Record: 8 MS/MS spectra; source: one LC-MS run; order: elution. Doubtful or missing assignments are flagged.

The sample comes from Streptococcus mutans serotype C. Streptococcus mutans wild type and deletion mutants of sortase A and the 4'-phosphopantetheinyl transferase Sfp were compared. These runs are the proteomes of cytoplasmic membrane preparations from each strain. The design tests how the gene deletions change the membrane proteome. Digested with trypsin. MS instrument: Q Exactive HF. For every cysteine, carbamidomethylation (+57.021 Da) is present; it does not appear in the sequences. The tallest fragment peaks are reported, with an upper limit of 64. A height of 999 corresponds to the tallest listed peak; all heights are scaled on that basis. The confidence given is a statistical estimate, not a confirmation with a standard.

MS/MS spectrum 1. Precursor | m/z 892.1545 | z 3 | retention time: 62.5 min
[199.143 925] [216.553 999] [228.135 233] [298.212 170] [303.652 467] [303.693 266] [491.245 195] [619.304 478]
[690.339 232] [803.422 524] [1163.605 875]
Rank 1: VVVQLKEEKEQTVGGFVLAGASQEK as its M+1 isotope
Reliability: fairly high, 90%
Assignments: 199.143 [b2+], 228.135 [VQ internal], 298.212 [b3+], 491.245 [y4+], 619.304 [y6+], 690.339 [y7+], 803.422 [y8+], 1163.605 [y12+]

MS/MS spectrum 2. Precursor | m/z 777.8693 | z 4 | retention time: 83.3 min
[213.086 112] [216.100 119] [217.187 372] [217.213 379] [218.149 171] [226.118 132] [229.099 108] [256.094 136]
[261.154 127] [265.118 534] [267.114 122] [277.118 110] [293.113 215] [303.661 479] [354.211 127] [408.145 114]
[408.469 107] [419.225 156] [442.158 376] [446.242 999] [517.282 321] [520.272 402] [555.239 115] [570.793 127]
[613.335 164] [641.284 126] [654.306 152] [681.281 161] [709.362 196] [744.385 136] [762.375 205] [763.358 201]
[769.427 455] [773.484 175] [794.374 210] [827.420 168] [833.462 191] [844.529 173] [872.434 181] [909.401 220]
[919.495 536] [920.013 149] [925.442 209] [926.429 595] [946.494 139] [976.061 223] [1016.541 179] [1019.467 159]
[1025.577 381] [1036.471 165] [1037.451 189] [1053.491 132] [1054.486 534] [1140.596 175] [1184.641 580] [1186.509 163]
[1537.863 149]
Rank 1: ANKGNKDVVDVFEATTAYMQYNQ[Deamidated]TGTNK
Reliability: low, 55%
Runners-up: ANKGNKDVVDVFEATTAYMQYN[Deamidated]QTGTNK, very low, 30%; something unlisted, very low, 15%
Assignments for the first candidate: 261.154 [y2+], 419.225 [y4+], 520.272 [y5+], 570.793 [b11++], 613.335 [b6+], 744.385 [b14++], 763.358 [y7+], 872.434 [b17-NH3++], 909.401 [y8-NH3+], 926.429 [y8+], 1019.467 [b19-NH3++], 1036.471 [y9-H2O+], 1037.451 [y9-NH3+], 1054.486 [y9+], 1140.596 [b11+]

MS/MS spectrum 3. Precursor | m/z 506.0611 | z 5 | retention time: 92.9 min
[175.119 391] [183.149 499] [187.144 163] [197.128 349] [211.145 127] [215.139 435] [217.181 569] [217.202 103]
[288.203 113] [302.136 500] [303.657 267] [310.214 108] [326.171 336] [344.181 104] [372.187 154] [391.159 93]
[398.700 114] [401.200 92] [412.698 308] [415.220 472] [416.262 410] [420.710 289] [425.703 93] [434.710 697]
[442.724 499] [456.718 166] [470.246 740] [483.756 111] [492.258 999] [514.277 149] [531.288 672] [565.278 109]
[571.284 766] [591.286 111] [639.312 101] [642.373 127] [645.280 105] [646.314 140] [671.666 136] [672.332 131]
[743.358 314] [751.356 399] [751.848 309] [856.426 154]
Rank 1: no confident match

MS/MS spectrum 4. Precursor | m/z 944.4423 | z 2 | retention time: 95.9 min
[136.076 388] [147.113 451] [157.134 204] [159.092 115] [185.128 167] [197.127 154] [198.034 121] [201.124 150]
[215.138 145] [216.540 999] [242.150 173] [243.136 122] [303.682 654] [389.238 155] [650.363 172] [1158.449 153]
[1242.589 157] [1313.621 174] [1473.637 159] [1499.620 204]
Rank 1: ALTECATMEEVLELEK and a sodium ion in place of a proton (+21.982 Da), position not fixed by the fragments
Reliability: low, 40%
Runners-up: something unlisted, low, 60%
Assignments: 147.113 [y1+], 157.134 [a2+], 185.128 [b2+], 389.238 [y3+], 1158.449 [b10+], 1242.589 [y10+], 1313.621 [y11+], 1473.637 [y12+], 1499.620 [b13+]

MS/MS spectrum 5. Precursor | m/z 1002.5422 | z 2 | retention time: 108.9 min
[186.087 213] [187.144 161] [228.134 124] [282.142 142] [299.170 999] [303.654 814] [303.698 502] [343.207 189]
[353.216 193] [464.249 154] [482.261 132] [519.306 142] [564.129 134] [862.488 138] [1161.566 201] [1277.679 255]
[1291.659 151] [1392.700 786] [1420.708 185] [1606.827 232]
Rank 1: QGLVTLN[Deamidated]GQMVTELATTVK
Reliability: fairly high, 90%
Assignments: 186.087 [b2+], 282.142 [b3-NH3+], 299.170 [b3+], 482.261 [b5-NH3+], 519.306 [y5+], 862.488 [y8+], 1277.679 [y12+], 1392.700 [y13+], 1606.827 [y15+]

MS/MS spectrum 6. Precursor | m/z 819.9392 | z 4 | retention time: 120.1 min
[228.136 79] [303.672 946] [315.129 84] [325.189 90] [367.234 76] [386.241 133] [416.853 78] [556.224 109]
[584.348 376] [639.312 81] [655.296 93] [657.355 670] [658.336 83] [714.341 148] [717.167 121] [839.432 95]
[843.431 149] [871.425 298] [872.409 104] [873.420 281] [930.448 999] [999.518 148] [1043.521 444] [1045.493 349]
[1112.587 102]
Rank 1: ETAQNILIVGHGATLTASIQTLLGCEPAQLR as its M+1 isotope
Reliability: low, 55%
Runners-up: something unlisted, low, 45%
Assignments: 584.348 [y5+], 639.312 [b6-H2O+], 873.420 [y7+], 930.448 [y8+], 1043.521 [y9+]

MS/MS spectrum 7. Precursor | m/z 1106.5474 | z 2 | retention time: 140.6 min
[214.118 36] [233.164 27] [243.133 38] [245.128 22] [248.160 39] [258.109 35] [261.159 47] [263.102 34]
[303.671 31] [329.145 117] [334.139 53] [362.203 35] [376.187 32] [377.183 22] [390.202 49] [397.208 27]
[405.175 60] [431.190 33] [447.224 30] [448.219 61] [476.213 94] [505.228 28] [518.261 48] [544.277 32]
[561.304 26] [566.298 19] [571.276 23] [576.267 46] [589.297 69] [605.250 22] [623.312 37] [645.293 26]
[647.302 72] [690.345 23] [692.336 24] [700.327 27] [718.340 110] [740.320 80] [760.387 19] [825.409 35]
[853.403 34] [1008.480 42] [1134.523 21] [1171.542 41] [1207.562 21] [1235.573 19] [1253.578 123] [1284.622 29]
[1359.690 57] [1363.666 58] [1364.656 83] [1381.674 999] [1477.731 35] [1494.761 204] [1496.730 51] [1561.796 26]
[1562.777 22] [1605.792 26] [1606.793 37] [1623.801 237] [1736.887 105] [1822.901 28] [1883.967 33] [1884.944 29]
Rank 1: unassigned

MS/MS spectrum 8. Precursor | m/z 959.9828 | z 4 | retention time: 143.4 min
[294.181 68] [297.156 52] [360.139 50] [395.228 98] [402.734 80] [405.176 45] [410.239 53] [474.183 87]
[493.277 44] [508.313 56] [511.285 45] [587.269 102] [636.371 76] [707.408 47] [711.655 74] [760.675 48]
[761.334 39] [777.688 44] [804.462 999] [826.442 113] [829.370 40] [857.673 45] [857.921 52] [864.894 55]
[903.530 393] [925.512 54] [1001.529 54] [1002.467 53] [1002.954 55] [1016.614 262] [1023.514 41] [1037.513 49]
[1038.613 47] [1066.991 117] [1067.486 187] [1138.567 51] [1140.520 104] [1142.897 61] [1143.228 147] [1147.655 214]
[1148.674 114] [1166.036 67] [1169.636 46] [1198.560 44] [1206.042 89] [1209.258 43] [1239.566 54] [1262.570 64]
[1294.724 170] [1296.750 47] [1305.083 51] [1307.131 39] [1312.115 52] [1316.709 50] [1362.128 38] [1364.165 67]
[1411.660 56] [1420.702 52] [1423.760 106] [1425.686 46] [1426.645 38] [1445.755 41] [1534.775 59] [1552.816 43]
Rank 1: VLPTPMMNIINGGSHSDAPIAFQEFM[Oxidation]IVPAGAPTFK with a sodium ion in place of a proton (+21.982 Da) (unlocalised)
Reliability: very low, 30%
Runners-up: something unlisted, medium, 70%
Assignments: 294.181 [y2+], 395.228 [y3+], 508.313 [b5+], 1001.529 [y18++], 1023.514 [b20++], 1142.897 [y32+++], 1143.228 [y32+++ iso1], 1307.131 [y25++], 1364.165 [y26++], 1411.660 [y27-H2O++], 1420.702 [y27++]